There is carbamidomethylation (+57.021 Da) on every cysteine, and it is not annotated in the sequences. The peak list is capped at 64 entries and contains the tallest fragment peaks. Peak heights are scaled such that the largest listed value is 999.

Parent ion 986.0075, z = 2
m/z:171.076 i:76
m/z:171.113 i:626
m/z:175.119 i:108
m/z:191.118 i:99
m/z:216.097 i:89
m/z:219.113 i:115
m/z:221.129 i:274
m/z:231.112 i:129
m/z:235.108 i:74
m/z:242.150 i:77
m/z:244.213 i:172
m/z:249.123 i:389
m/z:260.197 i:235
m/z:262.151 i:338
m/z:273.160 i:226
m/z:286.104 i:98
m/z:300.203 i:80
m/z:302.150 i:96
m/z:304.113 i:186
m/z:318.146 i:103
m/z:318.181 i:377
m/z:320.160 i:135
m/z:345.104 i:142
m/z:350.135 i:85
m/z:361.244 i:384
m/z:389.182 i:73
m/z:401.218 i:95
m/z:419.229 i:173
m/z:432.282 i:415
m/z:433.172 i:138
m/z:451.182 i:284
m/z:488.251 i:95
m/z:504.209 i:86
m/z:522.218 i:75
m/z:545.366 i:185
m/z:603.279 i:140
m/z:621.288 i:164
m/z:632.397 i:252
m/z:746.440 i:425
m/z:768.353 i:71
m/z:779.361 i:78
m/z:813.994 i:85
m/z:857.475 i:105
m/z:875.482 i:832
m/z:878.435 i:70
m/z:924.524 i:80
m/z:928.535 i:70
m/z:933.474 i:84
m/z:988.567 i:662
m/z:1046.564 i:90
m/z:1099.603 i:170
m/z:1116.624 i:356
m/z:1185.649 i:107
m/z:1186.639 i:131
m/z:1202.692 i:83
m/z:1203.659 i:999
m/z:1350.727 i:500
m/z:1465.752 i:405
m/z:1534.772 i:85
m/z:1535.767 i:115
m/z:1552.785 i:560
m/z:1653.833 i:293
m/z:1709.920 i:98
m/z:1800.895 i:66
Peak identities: 260.197 is y2+, 361.244 is y3+, 432.282 is y4+, 545.366 is y5+, 632.397 is y6+, 746.440 is y7+, 875.482 is y8+, 988.567 is y9+, 1116.624 is y10+, 1203.659 is y11+, 1350.727 is y12+, 1465.752 is y13+, 1552.785 is y14+, 1653.833 is y15+, 1800.895 is y16+, 171.113 is b2+, 318.181 is b3+, 419.229 is b4+, 621.288 is b6+, 768.353 is b7+, 857.475 is y8-H2O+, 1099.603 is y10-NH3+, 1185.649 is y11-H2O+, 1186.639 is y11-NH3+, 1534.772 is y14-H2O+, 1535.767 is y14-NH3+, 401.218 is b4-H2O+, 488.251 is b5-H2O+, 603.279 is b6-H2O+, 191.118 is int AF-CO, 216.097 is int SQ, 219.113 is int AF, 221.129 is int FT-CO, 231.112 is int FT-H2O, 235.108 is int FS, 242.150 is int QI, 249.123 is int FT, 286.104 is int TSD-H2O, 302.150 is int AFT-H2O, 304.113 is int TSD, 320.160 is int AFT, 350.135 is int SDF, 451.182 is int FTSD
Rank 1: VAFTSDFSQIENSLATLK
Probability correct: 99%
Also possible: none
Modifications: none
Formula: C88H139N21O30
Calculated mass: 1969.9997 Da
Source protein: VWFA domain-containing protein (EHI_001100, C4M1J0)
Residues: 239-256
Taxon: Entamoeba histolytica
Measured neutral mass: 1970.000 Da
Order taken from the database: V1-A2, L17-K18

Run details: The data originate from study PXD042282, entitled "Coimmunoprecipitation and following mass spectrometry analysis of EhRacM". Species of origin: Entamoeba histolytica HM-1:IMSS. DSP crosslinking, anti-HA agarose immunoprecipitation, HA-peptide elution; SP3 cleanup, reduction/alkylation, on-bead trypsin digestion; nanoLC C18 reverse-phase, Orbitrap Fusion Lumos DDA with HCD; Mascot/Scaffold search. Conditions of this sample: strain: HM-1:IMSS; material: trophozoites; genotype: empty vector (pEhEx-HA mock); treatment: DSP crosslinking; medium: BIS medium; extract: anti-HA co-immunoprecipitation eluate. For digestion, trypsin was used. Spectrometer: Orbitrap Fusion Lumos.